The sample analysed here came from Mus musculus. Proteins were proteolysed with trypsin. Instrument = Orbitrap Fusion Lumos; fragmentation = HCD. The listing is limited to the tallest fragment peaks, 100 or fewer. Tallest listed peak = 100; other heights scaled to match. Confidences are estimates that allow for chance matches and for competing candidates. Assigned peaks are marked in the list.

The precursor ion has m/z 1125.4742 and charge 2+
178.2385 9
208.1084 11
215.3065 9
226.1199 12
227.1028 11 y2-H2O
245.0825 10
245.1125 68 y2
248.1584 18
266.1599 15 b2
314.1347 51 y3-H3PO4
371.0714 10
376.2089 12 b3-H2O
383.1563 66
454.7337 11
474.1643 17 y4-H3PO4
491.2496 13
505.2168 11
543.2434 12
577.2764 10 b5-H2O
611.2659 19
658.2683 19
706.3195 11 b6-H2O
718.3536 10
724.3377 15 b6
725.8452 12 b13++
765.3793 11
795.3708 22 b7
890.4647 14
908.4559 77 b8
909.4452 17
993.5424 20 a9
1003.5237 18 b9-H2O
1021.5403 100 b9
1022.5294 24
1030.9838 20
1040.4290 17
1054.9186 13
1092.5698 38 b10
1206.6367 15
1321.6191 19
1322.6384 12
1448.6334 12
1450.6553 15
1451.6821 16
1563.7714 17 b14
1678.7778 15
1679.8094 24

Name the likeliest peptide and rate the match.
1. HKQNSEALIANDELDC(+57.02)S(+79.97)PE - 0.99

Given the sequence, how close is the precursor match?
By calculation the m/z is 1125.4727, which means an error of +1.4 ppm.

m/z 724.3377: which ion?
Ion b6 is the peak at m/z 724.3377: the first 6 residues (HKQNSE), charge 1+.

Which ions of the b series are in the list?
b2, b6, b7, b8, b9, b10, b13 and b14.